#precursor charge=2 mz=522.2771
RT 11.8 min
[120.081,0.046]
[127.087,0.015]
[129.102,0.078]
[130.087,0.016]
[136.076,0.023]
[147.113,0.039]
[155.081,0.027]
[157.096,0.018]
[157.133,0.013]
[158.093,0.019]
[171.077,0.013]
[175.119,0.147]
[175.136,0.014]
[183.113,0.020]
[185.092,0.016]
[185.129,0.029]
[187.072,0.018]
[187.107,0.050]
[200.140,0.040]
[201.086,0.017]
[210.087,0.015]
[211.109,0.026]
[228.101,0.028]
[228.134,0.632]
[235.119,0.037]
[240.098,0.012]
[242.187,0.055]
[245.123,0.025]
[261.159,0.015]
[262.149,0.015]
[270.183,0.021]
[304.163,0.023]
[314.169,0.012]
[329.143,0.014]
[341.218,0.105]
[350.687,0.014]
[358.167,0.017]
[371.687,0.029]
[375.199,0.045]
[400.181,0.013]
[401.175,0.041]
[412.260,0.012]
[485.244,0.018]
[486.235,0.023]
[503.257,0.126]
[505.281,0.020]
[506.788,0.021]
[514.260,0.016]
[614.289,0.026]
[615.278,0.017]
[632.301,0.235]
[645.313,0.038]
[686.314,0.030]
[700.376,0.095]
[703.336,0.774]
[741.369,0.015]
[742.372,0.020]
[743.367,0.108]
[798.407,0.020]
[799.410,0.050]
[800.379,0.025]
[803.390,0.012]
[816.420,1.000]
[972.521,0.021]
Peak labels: 175.119 = y1+; 304.163 = y2+; 375.199 = y3+; 503.257 = y4+; 632.301 = y5+; 703.336 = y6+; 816.420 = y7+; 972.521 = y8+; 228.134 = b2+; 341.218 = b3+; 412.260 = b4+; 158.093 = y1-NH3+; 485.244 = y4-H2O+; 486.235 = y4-NH3+; 614.289 = y5-H2O+; 615.278 = y5-NH3+; 686.314 = y6-NH3+; 798.407 = y7-H2O+; 211.109 = b2-NH3+; 262.149 = b5-H2O++; 200.140 = a2+; 157.133 = internal-LA-CO; 185.129 = internal-LA; 201.086 = internal-AE; 242.187 = internal-K(fo)L-CO; 270.183 = internal-K(fo)L; 314.169 = internal-LAE; 329.143 = internal-AEQ; 400.181 = internal-AEQA
Top candidate: AK(fo)LAEQAER
Confidence in the match: very likely, 90%
Other contenders: none found
Modified residues: formylation on K2 | Elemental formula: C43H74N14O16 | Calculated monoisotopic mass: 1042.5407 Da | Mass error: -1.0 ppm | Share of listed intensity explained: 77% | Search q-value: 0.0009

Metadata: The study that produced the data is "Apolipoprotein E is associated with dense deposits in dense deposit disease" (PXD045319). Organism of origin: Homo sapiens. Experimental condition: material: laser-microdissected glomeruli (FFPE kidney biopsy). The protein sample was treated with trypsin for digestion.